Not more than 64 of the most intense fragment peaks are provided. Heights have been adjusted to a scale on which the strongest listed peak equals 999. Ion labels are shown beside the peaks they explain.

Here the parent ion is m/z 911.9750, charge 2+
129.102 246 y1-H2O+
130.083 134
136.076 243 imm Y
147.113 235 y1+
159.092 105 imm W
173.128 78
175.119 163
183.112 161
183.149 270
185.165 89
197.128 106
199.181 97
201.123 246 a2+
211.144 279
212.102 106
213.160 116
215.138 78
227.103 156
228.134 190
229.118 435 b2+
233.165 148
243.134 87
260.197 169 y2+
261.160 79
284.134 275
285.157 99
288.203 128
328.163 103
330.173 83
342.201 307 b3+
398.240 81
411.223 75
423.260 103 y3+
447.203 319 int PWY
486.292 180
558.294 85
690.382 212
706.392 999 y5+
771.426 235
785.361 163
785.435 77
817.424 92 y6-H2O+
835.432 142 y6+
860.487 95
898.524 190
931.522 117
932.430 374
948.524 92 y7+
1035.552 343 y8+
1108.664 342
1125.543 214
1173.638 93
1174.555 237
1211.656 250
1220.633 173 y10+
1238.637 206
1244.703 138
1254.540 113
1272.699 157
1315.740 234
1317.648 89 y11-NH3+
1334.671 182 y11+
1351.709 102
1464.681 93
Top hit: IDLFNGQSLEPWYLK
Estimated probability: 99%
Chemical formula: C87H127N19O24
Bonds covered: 11 of 14
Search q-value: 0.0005
Neutral mass: 1821.935 Da
Residues whose order the peaks leave open: I1-D2, G6-Q7, P11-W12

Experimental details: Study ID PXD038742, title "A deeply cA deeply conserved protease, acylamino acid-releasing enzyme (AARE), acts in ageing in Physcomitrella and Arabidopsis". The digestion used trypsin. The instrument was Q Exactive.